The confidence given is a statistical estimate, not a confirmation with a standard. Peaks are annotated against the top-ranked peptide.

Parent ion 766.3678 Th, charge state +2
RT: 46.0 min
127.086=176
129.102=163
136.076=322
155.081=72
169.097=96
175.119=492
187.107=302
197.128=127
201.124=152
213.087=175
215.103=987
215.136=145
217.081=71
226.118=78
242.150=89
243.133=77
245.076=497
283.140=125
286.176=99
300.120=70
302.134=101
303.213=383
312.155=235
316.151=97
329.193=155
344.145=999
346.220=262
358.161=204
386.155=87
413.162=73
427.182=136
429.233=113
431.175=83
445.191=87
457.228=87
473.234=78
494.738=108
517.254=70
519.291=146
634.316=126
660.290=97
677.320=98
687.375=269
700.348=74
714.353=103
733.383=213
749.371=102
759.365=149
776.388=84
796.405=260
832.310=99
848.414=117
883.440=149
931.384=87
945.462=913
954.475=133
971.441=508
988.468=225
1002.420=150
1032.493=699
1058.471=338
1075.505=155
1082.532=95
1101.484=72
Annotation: no ion series assigned
Proposed peptide: unassigned

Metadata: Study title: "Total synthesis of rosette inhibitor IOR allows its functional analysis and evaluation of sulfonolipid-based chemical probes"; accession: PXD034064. Protein cleavage by trypsin.